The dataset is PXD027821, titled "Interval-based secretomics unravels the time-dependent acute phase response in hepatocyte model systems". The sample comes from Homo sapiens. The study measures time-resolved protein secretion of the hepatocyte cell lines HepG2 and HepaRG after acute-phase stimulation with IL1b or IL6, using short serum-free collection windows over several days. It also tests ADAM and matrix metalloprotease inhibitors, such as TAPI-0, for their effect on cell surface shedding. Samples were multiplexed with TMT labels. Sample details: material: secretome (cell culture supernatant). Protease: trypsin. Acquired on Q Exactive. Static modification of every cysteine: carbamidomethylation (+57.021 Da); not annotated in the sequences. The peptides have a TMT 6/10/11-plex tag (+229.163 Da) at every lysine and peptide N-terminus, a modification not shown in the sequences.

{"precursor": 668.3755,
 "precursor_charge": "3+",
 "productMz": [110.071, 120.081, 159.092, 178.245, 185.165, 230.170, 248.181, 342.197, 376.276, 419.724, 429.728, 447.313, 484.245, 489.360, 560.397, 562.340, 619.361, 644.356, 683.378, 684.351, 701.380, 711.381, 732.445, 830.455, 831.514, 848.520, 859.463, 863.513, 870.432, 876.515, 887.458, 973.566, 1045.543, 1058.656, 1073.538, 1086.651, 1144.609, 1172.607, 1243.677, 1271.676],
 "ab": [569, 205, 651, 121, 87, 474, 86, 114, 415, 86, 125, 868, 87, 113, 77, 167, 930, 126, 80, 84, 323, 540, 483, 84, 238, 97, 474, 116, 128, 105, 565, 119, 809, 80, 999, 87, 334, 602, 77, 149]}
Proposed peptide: REEGWWVVIGDAK
Probability correct: 0.99
Chemical formula: C87[13C]8H145N21[15N]2O24
Error: +0.2 ppm
Bond coverage: 10 of 12
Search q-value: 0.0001
Protein: U5 small nuclear ribonucleoprotein 200 kDa helicase (SNRNP200, O75643)
Location: 2060-2072
Measured neutral mass: 2002.105 Da
Residues the ladder does not order: R1-E3
Identified fragments:
| m/z | ion |
|---|---|
| 159.092 | Imm-W |
| 230.170 | whole tag |
| 376.276 | y1 |
| 447.313 | y2 |
| 562.340 | y3 |
| 619.361 | y4 |
| 644.356 | b3 |
| 684.351 | b4-NH3 |
| 701.380 | b4 |
| 732.445 | y5 |
| 831.514 | y6 |
| 859.463 | a5 |
| 870.432 | b5-NH3 |
| 887.458 | b5 |
| 1045.543 | a6 |
| 1073.538 | b6 |
| 1144.609 | a7 |
| 1172.607 | b7 |
| 1243.677 | a8 |
| 1271.676 | b8 |